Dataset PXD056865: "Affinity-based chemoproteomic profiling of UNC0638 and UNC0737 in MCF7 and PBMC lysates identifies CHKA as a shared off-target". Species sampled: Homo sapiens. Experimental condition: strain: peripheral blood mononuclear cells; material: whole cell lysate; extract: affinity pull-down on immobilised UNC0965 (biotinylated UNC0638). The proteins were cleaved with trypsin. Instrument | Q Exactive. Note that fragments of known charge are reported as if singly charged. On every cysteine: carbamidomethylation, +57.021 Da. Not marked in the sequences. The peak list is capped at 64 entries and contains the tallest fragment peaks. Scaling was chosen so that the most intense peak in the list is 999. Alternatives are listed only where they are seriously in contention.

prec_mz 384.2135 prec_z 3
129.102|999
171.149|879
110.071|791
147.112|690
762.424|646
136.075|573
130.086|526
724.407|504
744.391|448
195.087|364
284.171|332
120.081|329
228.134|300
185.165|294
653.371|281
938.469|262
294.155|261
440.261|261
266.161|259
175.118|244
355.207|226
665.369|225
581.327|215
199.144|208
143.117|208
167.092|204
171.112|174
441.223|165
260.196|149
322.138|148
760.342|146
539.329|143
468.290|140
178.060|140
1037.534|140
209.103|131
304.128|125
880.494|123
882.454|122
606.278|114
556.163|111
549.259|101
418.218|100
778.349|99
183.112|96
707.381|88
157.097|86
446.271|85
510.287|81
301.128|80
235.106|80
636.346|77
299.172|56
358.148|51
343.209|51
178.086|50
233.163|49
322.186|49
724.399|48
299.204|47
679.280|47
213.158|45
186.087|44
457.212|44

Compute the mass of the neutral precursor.
Computed: 1149.619 Da. Method: (m/z − 1.00728) × 3.

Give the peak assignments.
y1+ +K 147.112
y2+ +I 260.196
y4+ +SY 510.287
y5+ +A 581.327
y6+ +Y 744.391
y7++ +H 441.223
y8+ +G 938.469
y9+ +V 1037.534
b2+ +IV 213.158
y1-H2O+ 129.102
y1-NH3+ 130.086
a2+ 185.165
int. VGH 294.155
int. YAS-H2O 304.128
int. YAS 322.138
int. GHY 358.148
imm. H 110.071
imm. Y 136.075

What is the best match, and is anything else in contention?
IVGHYASYIK
Conf.: very high